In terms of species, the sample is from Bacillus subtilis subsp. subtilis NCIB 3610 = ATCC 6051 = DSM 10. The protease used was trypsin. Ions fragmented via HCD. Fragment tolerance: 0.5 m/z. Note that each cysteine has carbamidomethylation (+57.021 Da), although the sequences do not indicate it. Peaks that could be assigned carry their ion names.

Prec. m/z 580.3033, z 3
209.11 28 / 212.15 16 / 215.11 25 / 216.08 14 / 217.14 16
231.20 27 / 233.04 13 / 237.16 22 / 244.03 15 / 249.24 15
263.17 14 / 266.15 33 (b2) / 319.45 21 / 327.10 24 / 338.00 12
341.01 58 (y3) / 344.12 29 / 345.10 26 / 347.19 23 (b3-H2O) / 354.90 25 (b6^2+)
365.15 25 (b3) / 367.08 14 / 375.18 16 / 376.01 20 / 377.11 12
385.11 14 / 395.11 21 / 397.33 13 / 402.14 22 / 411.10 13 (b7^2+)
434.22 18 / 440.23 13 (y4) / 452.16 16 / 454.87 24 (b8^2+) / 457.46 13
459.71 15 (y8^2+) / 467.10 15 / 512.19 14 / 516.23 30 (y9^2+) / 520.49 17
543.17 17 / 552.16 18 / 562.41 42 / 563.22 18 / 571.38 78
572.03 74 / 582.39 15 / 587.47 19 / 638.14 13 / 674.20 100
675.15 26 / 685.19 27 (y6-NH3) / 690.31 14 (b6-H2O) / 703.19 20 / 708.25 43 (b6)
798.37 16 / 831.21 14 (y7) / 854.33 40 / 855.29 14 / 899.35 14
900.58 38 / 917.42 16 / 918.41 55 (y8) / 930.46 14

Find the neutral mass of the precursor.
A neutral mass of 1737.888 Da follows from (m/z − 1.00728) × 3.

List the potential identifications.
KHVPVFISEDM[+15.9949]VGHK
Certainty: 0.99